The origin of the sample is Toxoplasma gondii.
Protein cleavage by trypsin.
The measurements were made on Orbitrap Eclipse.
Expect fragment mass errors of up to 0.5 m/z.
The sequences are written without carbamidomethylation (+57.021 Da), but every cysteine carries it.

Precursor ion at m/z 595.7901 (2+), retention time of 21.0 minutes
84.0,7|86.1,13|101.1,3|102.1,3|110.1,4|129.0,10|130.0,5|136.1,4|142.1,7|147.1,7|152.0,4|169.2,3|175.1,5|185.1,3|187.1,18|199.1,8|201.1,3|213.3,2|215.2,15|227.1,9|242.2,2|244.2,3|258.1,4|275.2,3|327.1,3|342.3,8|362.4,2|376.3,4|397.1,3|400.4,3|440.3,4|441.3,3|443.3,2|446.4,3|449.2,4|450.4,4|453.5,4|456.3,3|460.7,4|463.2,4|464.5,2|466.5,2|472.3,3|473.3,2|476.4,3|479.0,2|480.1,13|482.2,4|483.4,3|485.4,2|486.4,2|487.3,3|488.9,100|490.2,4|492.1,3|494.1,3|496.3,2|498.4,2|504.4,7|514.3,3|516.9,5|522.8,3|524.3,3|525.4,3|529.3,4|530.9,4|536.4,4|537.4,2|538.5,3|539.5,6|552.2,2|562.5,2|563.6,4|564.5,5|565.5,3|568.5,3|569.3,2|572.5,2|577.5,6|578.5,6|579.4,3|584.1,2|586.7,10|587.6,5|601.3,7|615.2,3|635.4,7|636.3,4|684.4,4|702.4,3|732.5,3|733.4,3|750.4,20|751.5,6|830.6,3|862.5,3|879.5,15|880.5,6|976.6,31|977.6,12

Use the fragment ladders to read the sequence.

The 2+ precursor ion, m/z 595.7901, has neutral mass 1189.566 Da.

y-ion series, C-terminus onward, starting at 19.018 (water plus a proton):
y1 147.1: +128.1 = K/Q
y2 275.2: +128.1 = K/Q
y3 376.3: +101.1 = T
y4 504.4: +128.1 = K/Q
y5 635.4: +131.0 = M
y6 750.4: +115.0 = D
y7 879.5: +129.1 = E
y8 976.6: +97.1 = P
The whole peptide (MH+) lies 214.0 above the last y ion, matching a gap that may be D + V, or L/I + T (this step gives no order)

The steps fix [214.0 Da]PEDM(K/Q)T(K/Q)(K/Q), where a mass stands for residues that they leave open.

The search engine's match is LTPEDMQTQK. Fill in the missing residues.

214.0 Da is LT, whose residues add up to 214.132.
Whole peptide: calculated 1189.565 Da, measured 1189.566.

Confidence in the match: high
Peaks accounted for:
488.9: y8++
976.6: y8
750.4: y6
187.1: a2
215.2: b2
879.5: y7
480.1: y8-H2O++
977.6: y8 iso1
586.7: precursor-H2O++
147.1: y1
635.4: y5
504.4: y4
751.5: y6 iso1
880.5: y7 iso1
376.3: y3
636.3: y5 iso1
733.4: y6-NH3
487.3: y4-NH3
275.2: y2